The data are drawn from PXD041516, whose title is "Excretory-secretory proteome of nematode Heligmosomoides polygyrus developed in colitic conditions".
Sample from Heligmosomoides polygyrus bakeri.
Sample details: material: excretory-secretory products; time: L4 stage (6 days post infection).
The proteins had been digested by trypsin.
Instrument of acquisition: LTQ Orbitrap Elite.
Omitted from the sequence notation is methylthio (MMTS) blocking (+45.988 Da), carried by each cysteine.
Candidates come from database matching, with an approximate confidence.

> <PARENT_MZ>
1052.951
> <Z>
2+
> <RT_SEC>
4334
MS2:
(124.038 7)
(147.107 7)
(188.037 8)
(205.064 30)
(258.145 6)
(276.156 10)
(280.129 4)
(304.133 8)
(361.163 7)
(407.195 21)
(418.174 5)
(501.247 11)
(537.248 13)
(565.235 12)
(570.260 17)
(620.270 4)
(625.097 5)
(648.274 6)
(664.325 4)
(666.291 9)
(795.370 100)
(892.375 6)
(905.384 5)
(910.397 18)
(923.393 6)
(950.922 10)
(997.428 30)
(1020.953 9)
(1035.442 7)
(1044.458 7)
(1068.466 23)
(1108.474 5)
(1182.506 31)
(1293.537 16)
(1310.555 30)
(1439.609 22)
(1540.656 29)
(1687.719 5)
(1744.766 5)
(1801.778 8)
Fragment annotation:
276.156	y2 +EK
407.195	y3 +M
570.260	y4 +Y
795.370	y6 +PQ
910.397	y7 +D
997.428	y8 +S
1068.466	y9 +A
1182.506	y10 +N
1439.609	y12 +EQ
1540.656	y13 +T
1687.719	y14 +F
1801.778	y16 +GG
950.922	y17++ +V
205.064	b2 +GM[Oxidation]
304.133	b3 +V
418.174	b5 +GG
666.291	b7 +FT
923.393	b9 +EQ
1108.474	b11 +NA
258.145	y2-H2O
1293.537	y11-NH3
501.247	b6-CH4SO
648.274	b7-H2O
905.384	b9-H2O
1020.953	precursor-CH4SO++
Best candidate: GM[Oxidation]VGGFTEQNASDPQYMEK (secure, 99%)
Modifications: oxidation on M2 | Calculated monoisotopic mass: 2103.8878 Da | Explained intensity: 78% | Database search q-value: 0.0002 | Source protein: Cysteine protease inhibitor (CPI, L0HAX6) | Residues: 21-39 | Organism: Heligmosomoides polygyrus | Cleavage: one end was not made by the enzyme | Residues the ladder does not order: G1-M2, E8-Q9, P14-Q15, E18-K19